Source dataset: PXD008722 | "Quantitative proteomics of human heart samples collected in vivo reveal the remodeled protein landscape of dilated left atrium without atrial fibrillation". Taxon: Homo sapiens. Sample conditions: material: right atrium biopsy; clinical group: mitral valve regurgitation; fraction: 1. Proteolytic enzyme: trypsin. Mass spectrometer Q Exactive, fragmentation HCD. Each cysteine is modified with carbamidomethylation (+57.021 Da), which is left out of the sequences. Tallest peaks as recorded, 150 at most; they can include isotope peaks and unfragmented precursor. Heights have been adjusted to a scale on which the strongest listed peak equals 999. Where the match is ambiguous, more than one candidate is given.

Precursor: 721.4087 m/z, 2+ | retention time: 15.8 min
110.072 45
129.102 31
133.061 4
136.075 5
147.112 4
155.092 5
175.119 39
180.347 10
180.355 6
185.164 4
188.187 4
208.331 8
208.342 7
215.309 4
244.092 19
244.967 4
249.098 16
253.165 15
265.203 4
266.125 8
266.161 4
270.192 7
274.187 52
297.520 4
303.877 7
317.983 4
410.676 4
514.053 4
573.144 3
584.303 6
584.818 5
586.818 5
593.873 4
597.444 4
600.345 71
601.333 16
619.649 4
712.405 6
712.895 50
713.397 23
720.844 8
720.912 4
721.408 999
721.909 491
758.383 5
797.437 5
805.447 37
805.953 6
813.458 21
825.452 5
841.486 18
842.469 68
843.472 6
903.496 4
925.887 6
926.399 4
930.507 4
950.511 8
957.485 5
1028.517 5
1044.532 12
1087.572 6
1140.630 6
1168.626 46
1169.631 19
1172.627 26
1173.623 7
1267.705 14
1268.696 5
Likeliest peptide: IRKSN(deam)QIPTEVR 0.99
Protein match: FUN14 domain-containing protein 2 (FUNDC2, Q9BWH2); Species: Homo sapiens; Measured neutral mass: 1440.803 Da; Residues the ladder does not order: I1-R2, Q6-I7, P8-E10
Peak identities: 175.119 is y1 | 274.187 is y2 | 601.333 is y5 | 842.469 is y7 | 957.485 is y8 | 1044.532 is y9 | 1172.627 is y10 | 586.818 is y10²⁺ | 270.192 is b2 | 600.345 is b5 | 841.486 is b7 | 1168.626 is b10 | 584.818 is b10²⁺ | 1267.705 is b11 | 584.303 is y5-NH3 | 825.452 is y7-NH3 | 253.165 is b2-NH3 | 1140.630 is a10 | 712.405 is prec-H2O²⁺ | 712.895 is prec-NH3²⁺ | 721.408 is prec²⁺ | 244.092 is internal N(deam)Q | 713.397 is prec-NH3²⁺ 13C | 721.909 is prec²⁺ 13C | 843.472 is y7 13C | 1169.631 is b10 13C | 1173.623 is y10 13C